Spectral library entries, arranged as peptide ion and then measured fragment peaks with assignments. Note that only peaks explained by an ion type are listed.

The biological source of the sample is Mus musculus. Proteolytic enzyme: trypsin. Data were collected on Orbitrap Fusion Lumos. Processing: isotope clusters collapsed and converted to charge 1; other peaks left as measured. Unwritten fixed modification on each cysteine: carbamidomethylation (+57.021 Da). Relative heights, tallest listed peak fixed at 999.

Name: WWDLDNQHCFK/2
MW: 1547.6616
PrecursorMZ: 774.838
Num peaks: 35
147.113 82 y1
159.091 564 Imm-W
294.182 120 y2
298.097 74 int. HC
302.114 56 int. WD
345.172 278 a2
373.166 121 b2
380.170 23 int. NQH
417.188 45 y6^2+
437.188 27 y3-NH3
445.167 34 int. HCF
454.214 252 y3
488.195 115 b3
531.247 77 y8^2+
588.765 37 y9^2+
591.272 290 y4
673.292 82 y10-NH3^2+
681.802 86 y10^2+
701.795 41 b10^2+
702.306 60 y5-NH3
719.326 81 y5
766.330 109 precursor-NH3^2+
816.346 56 y6-NH3
833.373 257 y6
948.401 344 y7
1043.474 43 y8-H2O
1061.484 305 y8
1095.484 65 b8
1158.497 53 y9-H2O
1159.482 161 y9-NH3
1176.514 999 y9
1345.565 37 y10-NH3
1362.596 288 y10
1385.535 39 b10-NH3
1402.589 107 b10
Reliability: confident, 99%